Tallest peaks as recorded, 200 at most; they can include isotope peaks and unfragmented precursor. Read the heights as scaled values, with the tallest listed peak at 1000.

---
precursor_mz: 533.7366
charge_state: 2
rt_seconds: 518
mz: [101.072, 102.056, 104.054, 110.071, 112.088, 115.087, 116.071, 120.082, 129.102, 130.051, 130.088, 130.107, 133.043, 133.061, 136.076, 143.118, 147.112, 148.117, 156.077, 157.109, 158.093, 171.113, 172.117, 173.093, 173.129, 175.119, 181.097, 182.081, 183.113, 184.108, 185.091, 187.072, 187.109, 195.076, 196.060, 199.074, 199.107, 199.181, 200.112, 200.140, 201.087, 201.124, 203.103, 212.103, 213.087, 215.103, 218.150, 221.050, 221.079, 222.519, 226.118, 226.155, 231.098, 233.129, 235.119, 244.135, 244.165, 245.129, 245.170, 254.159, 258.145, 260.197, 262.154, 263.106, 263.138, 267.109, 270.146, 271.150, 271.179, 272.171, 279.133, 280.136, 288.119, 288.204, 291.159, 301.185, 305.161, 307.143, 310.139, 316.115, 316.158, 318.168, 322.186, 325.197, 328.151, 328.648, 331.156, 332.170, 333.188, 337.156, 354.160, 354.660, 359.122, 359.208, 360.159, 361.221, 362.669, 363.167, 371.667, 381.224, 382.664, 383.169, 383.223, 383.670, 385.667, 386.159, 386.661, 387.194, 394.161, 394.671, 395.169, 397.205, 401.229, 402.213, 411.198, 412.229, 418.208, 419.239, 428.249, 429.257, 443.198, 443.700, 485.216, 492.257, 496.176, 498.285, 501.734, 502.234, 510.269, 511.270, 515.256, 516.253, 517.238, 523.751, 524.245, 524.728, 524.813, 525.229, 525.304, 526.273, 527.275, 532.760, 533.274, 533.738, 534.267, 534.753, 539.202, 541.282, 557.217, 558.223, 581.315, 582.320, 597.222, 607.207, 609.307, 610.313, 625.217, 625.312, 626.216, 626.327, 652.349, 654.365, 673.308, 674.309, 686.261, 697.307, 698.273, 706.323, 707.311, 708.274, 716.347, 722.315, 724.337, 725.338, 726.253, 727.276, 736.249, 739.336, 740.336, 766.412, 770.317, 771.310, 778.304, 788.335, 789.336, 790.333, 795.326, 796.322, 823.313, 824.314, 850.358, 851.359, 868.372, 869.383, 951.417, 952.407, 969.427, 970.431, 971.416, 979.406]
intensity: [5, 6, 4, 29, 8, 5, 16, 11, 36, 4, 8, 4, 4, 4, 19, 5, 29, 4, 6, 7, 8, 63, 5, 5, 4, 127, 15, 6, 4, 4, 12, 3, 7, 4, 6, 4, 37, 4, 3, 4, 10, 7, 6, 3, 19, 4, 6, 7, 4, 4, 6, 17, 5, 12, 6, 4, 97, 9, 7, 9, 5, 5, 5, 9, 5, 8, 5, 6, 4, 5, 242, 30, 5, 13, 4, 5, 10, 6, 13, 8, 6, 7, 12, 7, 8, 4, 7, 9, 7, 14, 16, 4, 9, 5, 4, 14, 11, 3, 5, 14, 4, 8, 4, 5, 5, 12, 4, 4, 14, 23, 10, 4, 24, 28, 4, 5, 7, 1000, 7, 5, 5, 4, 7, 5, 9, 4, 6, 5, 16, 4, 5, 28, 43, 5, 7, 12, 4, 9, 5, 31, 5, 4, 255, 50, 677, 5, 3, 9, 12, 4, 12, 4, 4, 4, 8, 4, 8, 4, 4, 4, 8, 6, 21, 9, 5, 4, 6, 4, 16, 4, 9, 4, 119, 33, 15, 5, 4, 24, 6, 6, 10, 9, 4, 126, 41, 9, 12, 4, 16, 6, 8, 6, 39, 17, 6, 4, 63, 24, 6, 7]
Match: RPASNM[Oxidation]DPY - doubtful, 30%
Neutral mass: 1065.459 Da
Fragment ions: y1 (182.081); y2 (279.133); y3 (394.161); b2 (254.159); b3 (325.197); b4 (412.229); b5 (526.273); b6 (673.308); b6^2+ (337.156); b7 (788.335); b7^2+ (394.671); b8^2+ (443.198); b6-64 (609.307); b6-18^2+ (328.151); b6-17^2+ (328.648); b7-64 (724.337); b7-18 (770.317); b7-17 (771.310); b7-18^2+ (385.667); b7-17^2+ (386.159); precursor-64^2+ (501.734); precursor-18^2+ (524.728); precursor^2+ (533.738); imm(M) (104.054); imm(R-17) (112.088); imm(Y) (136.076); y2 isotope (280.136); b7-17^2+ isotope (386.661); b7^2+ isotope (395.169); b8^2+ isotope (443.700); precursor-64^2+ isotope (502.234); precursor-18^2+ isotope (525.229); b5 isotope (527.275); b6-64 isotope (610.313); b6 isotope (674.309); b7-64 isotope (725.338); b7 isotope (789.336); b7 2nd isotope (790.333)

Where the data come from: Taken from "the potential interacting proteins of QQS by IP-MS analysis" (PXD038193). The biological source of the sample is Arabidopsis thaliana. Experimental condition: material: anthers; time: flower stage 12-15; genotype: QQS overexpression (35S:QQS-GFP); extract: anti-GFP immunoprecipitation. Digestion enzyme: trypsin. Fragmentation by HCD; spectra measured on LTQ.